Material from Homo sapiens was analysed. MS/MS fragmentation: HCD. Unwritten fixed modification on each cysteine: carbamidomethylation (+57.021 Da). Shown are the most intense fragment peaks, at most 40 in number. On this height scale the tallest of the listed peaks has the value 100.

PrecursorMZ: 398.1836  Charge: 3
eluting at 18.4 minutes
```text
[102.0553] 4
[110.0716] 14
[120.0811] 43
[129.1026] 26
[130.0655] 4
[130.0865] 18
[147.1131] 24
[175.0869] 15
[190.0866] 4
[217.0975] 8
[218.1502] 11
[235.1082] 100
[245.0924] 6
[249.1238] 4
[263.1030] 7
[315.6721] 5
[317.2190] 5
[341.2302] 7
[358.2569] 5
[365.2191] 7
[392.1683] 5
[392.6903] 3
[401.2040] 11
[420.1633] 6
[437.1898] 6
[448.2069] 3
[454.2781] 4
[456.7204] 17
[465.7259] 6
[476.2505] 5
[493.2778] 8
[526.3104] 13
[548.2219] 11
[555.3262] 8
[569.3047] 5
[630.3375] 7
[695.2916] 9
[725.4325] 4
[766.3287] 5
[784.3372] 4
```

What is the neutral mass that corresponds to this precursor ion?
1191.529 Da, where the mass equals 3 times (m/z − 1.00728).

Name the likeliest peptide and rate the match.
  DFEGNHQFAK | 0.99

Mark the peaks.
{"102.0553": "immonium E", "110.0716": "immonium H", "120.0811": "immonium F", "129.1026": "y1-18", "130.0865": "y1-17", "147.1131": "y1", "218.1502": "y2", "235.1082": "a2", "245.0924": "b2-18", "263.1030": "b2", "315.6721": "y5^2+", "365.2191": "y3", "392.6903": "y7-17^2+", "401.2040": "y7^2+", "437.1898": "internal GNHQ", "456.7204": "y8-18^2+", "465.7259": "y8^2+", "476.2505": "y4-17", "493.2778": "y4", "630.3375": "y5"}

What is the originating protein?
Ficolin-1 (FCN1, O00602), residues 210 to 219.

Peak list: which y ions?
y1, y2, y3, y4, y5, y7 and y8.

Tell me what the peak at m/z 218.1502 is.
Ion y2 is the peak at m/z 218.1502: the last 2 residues (AK), charge 1+.

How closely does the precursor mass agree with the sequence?
Error in ppm: -1.6 (calculated m/z 398.1842).